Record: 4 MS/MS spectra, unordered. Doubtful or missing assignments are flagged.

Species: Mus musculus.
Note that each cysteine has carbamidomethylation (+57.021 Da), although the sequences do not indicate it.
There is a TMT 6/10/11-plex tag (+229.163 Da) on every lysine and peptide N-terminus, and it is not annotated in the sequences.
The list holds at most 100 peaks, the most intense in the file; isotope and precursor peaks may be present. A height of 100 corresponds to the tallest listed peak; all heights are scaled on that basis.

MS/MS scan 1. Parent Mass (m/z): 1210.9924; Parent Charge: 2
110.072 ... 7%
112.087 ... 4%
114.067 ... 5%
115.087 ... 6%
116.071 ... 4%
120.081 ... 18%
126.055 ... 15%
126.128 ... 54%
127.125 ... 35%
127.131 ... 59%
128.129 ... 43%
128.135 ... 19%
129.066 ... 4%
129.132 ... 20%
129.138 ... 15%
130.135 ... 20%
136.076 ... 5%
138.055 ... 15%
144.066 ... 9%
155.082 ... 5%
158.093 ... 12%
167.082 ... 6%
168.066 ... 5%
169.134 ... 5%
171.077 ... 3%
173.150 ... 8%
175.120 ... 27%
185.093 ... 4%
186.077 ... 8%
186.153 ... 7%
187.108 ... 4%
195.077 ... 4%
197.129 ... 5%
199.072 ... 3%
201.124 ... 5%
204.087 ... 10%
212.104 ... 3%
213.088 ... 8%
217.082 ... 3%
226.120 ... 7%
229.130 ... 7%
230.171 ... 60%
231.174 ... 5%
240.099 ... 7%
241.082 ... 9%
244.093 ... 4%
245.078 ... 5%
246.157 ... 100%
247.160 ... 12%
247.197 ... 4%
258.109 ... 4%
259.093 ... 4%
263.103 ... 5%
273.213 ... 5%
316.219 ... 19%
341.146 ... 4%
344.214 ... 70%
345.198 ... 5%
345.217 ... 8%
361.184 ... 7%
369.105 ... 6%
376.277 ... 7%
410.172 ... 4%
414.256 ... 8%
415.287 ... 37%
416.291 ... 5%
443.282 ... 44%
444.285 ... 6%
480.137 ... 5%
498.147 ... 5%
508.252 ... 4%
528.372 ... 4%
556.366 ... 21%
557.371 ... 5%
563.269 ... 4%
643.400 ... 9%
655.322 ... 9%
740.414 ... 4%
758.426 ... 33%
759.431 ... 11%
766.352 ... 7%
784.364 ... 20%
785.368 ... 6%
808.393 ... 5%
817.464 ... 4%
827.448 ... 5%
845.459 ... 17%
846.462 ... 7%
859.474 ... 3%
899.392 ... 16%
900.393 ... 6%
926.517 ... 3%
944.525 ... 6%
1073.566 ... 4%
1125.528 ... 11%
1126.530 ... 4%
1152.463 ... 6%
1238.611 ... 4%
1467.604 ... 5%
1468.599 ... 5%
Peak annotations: 175.120: y1 +R; 246.157: y2 +A; 361.184: y3 +D; 508.252: y4 +F; 655.322: y5 +F; 784.364: y6 +E; 899.392: y7 +D; 344.214: b1 +N; 443.282: b2 +V; 556.366: b3 +L; 643.400: b4 +S; 758.426: b5 +D; 845.459: b6 +S; 944.525: b7 +V; 1073.566: b8 +E; 158.093: y1-NH3; 229.130: y2-NH3; 766.352: y6-H2O; 740.414: b5-H2O; 827.448: b6-H2O; 926.517: b7-H2O; 316.219: a1; 415.287: a2; 528.372: a3; 817.464: a6; 187.108: int(SV); 201.124: int(LS); 217.082: int(DE-CO); 245.078: int(DE); 263.103: int(FD); 410.172: int(FFD); 112.087: imm R-NH3; 120.081: imm F; 230.171: tag ion; 126.128: reporter ion; 127.125: reporter ion; 127.131: reporter ion; 128.129: reporter ion; 128.135: reporter ion; 129.132: reporter ion; 129.138: reporter ion; 130.135: reporter ion; 231.174: tag ion isotope; 247.160: y2 isotope; 345.217: b1 isotope; 416.291: a2 isotope; 444.285: b2 isotope; 557.371: b3 isotope; 759.431: b5 isotope; 785.368: y6 isotope; 846.462: b6 isotope; 900.393: y7 isotope
Sequence: NVLSDSVES[Phospho]S[Phospho]DDEFFDAR 99%

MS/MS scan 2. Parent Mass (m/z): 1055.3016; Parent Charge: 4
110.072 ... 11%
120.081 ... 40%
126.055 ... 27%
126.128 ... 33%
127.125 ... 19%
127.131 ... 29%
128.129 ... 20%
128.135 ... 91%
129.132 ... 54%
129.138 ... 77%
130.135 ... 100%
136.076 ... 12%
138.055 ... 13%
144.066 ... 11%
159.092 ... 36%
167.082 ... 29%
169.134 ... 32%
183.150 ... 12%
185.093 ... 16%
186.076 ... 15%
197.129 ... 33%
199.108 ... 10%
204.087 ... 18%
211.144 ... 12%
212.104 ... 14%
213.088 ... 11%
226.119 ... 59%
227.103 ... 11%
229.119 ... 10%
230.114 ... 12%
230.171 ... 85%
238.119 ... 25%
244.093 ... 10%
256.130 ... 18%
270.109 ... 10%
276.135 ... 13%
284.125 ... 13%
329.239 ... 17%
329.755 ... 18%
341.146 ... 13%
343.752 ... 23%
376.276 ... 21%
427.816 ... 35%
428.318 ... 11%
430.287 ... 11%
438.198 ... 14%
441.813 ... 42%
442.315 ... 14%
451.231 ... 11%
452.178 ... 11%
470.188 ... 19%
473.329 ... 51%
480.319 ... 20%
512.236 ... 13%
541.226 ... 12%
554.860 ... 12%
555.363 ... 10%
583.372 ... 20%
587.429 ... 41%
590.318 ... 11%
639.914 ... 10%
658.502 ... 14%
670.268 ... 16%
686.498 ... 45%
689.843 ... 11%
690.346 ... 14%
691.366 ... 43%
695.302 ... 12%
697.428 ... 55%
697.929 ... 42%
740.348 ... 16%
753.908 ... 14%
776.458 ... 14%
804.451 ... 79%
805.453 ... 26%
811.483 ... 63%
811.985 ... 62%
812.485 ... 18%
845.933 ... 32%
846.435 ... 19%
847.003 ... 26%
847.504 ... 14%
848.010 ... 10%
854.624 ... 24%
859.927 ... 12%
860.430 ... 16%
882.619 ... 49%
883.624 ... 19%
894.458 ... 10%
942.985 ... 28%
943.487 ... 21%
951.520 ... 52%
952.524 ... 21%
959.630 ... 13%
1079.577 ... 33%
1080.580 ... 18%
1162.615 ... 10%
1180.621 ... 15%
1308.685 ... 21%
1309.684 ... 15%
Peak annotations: 376.276: y1 +K; 473.329: y2 +P; 959.630: y4 +EK; 480.319: y4++; 753.908: y9++; 587.429: b1 +K; 686.498: b2 +V; 343.752: b2++; 882.619: b4 +PV; 441.813: b4++; 554.860: b6++ +PE; 583.372: b7++ +G; 639.914: b8++ +L; 697.428: b9++ +D; 811.483: b11++ +LD; 847.003: b12++ +A; 845.933: y11-H3PO4++; 894.458: y12-H3PO4++; 942.985: y13-H3PO4++; 658.502: a2; 854.624: a4; 284.125: int(PEG); 341.146: int(NEP); 438.198: int(NEPP); 512.236: int(PEGLD); 159.092: imm W; 230.171: tag ion; 126.128: reporter ion; 127.125: reporter ion; 127.131: reporter ion; 128.129: reporter ion; 128.135: reporter ion; 129.132: reporter ion; 129.138: reporter ion; 130.135: reporter ion; 442.315: b4++ isotope; 555.363: b6++ isotope; 697.929: b9++ isotope; 811.985: b11++ isotope; 812.485: b11++ 2nd isotope; 846.435: y11-H3PO4++ isotope; 847.504: b12++ isotope; 848.010: b12++ 2nd isotope; 883.624: b4 isotope; 943.487: y13-H3PO4++ isotope
Sequence: KVPVPEGLDLDAWINEPPS[Phospho]DSESEDEKPK picked at isotope +1 85%; KVPVPEGLDLDAWINEPPSDS[Phospho]ESEDEKPK picked at isotope +1 10%
The site of the modification is ambiguous.

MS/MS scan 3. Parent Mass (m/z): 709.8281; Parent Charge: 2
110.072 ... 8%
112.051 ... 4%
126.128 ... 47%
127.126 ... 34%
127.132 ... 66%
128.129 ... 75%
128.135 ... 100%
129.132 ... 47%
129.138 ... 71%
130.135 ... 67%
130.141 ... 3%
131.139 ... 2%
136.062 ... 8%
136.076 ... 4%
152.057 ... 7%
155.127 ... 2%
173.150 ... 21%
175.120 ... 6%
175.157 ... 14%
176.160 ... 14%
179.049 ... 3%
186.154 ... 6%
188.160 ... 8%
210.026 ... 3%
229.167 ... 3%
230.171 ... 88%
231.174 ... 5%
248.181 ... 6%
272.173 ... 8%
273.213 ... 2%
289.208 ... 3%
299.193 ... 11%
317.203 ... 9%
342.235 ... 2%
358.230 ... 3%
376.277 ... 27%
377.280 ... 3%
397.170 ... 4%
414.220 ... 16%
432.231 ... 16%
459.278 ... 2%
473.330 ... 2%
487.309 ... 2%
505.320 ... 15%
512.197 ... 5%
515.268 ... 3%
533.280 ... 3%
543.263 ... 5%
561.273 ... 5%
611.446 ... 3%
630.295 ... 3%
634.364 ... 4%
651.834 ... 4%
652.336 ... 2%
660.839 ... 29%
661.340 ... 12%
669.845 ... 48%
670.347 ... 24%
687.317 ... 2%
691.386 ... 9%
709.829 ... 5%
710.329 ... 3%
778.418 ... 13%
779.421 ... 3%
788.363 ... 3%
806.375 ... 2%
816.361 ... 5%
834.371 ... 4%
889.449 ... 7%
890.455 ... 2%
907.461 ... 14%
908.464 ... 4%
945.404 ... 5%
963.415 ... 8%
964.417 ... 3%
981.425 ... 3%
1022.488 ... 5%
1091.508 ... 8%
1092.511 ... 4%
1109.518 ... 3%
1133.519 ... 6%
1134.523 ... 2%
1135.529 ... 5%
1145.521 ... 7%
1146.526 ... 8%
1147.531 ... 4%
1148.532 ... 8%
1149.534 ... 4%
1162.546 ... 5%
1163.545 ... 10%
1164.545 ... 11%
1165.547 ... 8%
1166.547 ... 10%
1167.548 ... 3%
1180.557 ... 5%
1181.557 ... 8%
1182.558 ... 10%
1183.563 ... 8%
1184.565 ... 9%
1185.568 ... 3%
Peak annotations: 376.277: y1 +K; 505.320: y2 +E; 634.364: y3 +E; 691.386: y4 +G; 778.418: y5 +S; 907.461: y6 +E; 1022.488: y7 +D; 397.170: b1 +S[Phospho]; 512.197: b2 +D; 487.309: y2-H2O; 889.449: y6-H2O; 414.220: b2-H3PO4; 543.263: b3-H3PO4; 630.295: b4-H3PO4; 687.317: b5-H3PO4; 816.361: b6-H3PO4; 945.404: b7-H3PO4; 660.839: parent-H3PO4++; 709.829: parent++; 230.171: tag ion; 126.128: reporter ion; 127.126: reporter ion; 127.132: reporter ion; 128.129: reporter ion; 128.135: reporter ion; 129.132: reporter ion; 129.138: reporter ion; 130.135: reporter ion; 130.141: reporter ion; 131.139: reporter ion; 231.174: tag ion isotope; 377.280: y1 isotope; 661.340: parent-H3PO4++ isotope; 710.329: parent++ isotope; 779.421: y5 isotope; 890.455: y6-H2O isotope; 908.464: y6 isotope
Sequence: S[Phospho]DESGEEK 99%

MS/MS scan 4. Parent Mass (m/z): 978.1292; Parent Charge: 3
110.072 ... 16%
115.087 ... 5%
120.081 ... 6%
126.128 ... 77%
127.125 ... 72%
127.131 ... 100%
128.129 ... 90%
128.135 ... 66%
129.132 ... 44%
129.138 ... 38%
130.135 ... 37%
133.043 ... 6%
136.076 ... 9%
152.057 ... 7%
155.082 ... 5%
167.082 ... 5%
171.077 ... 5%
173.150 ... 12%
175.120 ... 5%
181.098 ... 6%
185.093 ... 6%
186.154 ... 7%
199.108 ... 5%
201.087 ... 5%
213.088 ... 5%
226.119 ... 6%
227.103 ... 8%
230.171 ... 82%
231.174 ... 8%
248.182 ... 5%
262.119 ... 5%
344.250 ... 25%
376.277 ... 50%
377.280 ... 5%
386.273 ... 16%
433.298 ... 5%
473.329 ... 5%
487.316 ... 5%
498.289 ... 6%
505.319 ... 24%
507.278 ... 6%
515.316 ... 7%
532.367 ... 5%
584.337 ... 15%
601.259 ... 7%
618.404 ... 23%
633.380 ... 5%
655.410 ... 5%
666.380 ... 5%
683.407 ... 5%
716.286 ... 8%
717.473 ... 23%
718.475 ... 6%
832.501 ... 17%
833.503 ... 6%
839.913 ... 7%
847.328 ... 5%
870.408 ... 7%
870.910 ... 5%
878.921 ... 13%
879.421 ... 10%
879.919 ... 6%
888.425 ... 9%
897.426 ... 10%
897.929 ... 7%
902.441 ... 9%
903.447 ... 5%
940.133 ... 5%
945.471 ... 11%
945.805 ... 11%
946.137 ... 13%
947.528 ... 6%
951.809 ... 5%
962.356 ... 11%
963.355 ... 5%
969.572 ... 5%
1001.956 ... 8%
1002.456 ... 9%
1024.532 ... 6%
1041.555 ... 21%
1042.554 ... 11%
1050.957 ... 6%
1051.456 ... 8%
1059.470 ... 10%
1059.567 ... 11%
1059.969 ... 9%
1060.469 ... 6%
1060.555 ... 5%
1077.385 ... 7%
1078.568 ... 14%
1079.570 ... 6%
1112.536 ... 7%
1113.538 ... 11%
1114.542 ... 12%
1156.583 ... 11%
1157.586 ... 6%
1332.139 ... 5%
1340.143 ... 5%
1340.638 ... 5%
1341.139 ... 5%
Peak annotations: 376.277: y1 +K; 505.319: y2 +E; 618.404: y3 +L; 717.473: y4 +V; 832.501: y5 +D; 947.528: y6 +D; 1078.568: y7 +M; 839.913: y12++; 897.426: y13++ +D; 386.273: b1 +R; 515.316: b2 +E; 1060.555: y7-H2O; 888.425: y13-H2O++; 498.289: b2-NH3; 584.337: b3-H3PO4; 683.407: b4-H3PO4; 1041.555: b8-H3PO4; 1156.583: b9-H3PO4; 878.921: b14-H3PO4++; 1001.956: b16-H3PO4++; 1059.470: b17-H3PO4++; 487.316: a2; 945.471: parent-H3PO4+++; 201.087: int(AE); 230.171: tag ion; 126.128: reporter ion; 127.125: reporter ion; 127.131: reporter ion; 128.129: reporter ion; 128.135: reporter ion; 129.132: reporter ion; 129.138: reporter ion; 130.135: reporter ion; 231.174: tag ion isotope; 377.280: y1 isotope; 718.475: y4 isotope; 833.503: y5 isotope; 879.421: b14-H3PO4++ isotope; 879.919: b14-H3PO4++ 2nd isotope; 897.929: y13++ isotope; 945.805: parent-H3PO4+++ isotope; 946.137: parent-H3PO4+++ 2nd isotope; 1002.456: b16-H3PO4++ isotope; 1042.554: b8-H3PO4 isotope; 1059.969: b17-H3PO4++ isotope; 1060.469: b17-H3PO4++ 2nd isotope; 1079.570: y7 isotope; 1157.586: b9-H3PO4 isotope
Sequence: RES[Phospho]VVSGDDRAEEDMDDVLEK 65%; RESVVS[Phospho]GDDRAEEDMDDVLEK 35%
The site of the modification is ambiguous.